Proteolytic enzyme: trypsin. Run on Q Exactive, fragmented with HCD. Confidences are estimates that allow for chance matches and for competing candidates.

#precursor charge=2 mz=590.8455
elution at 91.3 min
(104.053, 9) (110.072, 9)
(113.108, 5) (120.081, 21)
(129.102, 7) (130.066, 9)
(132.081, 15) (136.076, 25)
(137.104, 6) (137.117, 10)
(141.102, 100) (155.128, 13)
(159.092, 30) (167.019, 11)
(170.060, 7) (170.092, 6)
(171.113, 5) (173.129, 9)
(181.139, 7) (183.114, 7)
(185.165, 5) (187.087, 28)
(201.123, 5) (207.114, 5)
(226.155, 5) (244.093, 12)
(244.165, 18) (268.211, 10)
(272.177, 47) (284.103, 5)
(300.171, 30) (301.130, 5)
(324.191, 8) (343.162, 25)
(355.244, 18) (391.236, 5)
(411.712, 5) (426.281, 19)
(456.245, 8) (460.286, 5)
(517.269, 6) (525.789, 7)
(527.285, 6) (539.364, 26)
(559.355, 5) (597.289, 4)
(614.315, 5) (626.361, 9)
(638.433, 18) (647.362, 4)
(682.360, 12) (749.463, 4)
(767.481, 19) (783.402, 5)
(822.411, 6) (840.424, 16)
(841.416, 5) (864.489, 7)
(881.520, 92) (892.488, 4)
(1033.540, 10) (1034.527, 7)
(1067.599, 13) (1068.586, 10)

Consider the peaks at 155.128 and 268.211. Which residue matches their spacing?
A residue mass of 113.084, that of leucine or isoleucine (L/I), matches the observed gap of 113.083.

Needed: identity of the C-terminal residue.
K (lysine).

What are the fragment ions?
{"y1 +K(+8.01)": 155.13, "y2 +L": 268.21, "y3 +S": 355.24, "y4 +A": 426.28, "y5 +L": 539.36, "y6 +V": 638.43, "y7 +E": 767.48, "y8 +N": 881.52, "y9 +W": 1067.60, "b2 +LW": 300.17, "y1-H2O": 137.12, "y7-H2O": 749.46, "y8-NH3": 864.49, "y9-NH3++": 525.79, "a2": 272.18, "int SL-CO": 173.13, "int SL-H2O": 183.11, "int SL": 201.12, "int NE": 244.09, "int WN": 301.13, "int NEV": 343.16, "int NEVL": 456.25, "immonium W": 159.09}

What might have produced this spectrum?
LWNEVLASLK(+8.01)
Confidence: 99%

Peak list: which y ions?
y1, y2, y3, y4, y5, y6, y7, y8 and y9.